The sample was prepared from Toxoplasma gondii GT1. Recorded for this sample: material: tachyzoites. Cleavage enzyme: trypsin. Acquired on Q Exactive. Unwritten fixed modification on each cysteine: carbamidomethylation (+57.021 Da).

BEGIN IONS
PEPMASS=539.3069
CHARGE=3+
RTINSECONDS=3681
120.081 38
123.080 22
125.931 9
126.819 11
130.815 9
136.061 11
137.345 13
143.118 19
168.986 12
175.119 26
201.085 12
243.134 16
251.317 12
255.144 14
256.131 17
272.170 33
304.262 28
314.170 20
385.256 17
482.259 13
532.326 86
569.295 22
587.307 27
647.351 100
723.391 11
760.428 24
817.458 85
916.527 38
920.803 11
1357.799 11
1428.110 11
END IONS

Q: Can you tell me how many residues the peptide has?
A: It contains 15 residues.

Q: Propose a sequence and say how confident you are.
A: SSVLEAIVGLDFLPR
Confidence: confident

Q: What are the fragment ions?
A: [(175.12, "y1 +R"), (272.17, "y2 +P"), (385.26, "y3 +L"), (532.33, "y4 +F"), (647.35, "y5 +D"), (760.43, "y6 +L"), (817.46, "y7 +G"), (916.53, "y8 +V"), (587.31, "b6"), (255.14, "y2-NH3"), (256.13, "b3-H2O"), (569.30, "b6-H2O"), (243.13, "internal LE"), (314.17, "internal LEA"), (120.08, "imm F")]

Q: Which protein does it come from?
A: Dynamin-related protein DRPB (TGGT1_321620, A0A125YT61), residues 74 to 88.

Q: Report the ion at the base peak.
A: Peak m/z 647.351 -> y5: the last 5 residues (DFLPR), charge 1+.